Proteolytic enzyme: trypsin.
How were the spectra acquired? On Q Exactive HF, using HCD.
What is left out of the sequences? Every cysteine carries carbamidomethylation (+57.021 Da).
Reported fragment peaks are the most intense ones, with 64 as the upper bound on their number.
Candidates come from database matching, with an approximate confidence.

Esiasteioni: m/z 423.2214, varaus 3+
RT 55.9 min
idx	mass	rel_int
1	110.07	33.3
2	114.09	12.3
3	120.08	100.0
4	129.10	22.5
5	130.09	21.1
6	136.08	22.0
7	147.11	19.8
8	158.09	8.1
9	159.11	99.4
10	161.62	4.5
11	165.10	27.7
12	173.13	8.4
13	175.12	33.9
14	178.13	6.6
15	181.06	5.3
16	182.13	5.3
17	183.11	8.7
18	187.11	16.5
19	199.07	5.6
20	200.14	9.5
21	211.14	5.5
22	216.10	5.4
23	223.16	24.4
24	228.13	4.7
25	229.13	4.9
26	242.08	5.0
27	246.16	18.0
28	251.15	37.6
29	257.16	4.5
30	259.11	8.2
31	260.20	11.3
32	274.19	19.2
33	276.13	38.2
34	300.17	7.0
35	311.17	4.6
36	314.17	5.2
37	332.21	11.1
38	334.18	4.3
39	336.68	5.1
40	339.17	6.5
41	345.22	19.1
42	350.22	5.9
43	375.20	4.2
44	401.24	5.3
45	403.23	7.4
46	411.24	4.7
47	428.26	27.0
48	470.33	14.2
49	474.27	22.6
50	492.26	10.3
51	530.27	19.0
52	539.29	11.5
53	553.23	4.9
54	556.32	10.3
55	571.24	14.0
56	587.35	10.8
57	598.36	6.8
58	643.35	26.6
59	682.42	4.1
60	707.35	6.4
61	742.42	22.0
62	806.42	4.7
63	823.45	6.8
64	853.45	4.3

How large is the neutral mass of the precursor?
1266.642 Da, where the mass equals 3 times (m/z − 1.00728).

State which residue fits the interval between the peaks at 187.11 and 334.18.
The difference is 147.07, which corresponds to phenylalanine (F), residue mass 147.07.

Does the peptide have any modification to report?
Yes. Modification list: oxidation on M8.

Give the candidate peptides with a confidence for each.
1. SVFQVSQM(ox)VAR (confidence 99%)

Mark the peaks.
imm F at 120.08 | y1-NH3 at 158.09 | a2 at 159.11 | y1 at 175.12 | b2 at 187.11 | y2-NH3 at 229.13 | y2 at 246.16 | b3 at 334.18 | y3 at 345.22 | int(VFQ) at 375.20 | y4-CH4SO at 428.26 | y4 at 492.26 | y5-CH4SO at 556.32 | y6-CH4SO at 643.35 | y6 at 707.35 | y7-CH4SO at 742.42 | y7 at 806.42

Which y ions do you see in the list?
y1, y2, y3, y4, y6 and y7.

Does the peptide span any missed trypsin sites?
None.

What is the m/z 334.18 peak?
m/z 334.18 = b3; the first 3 residues (SVF), charge 1+.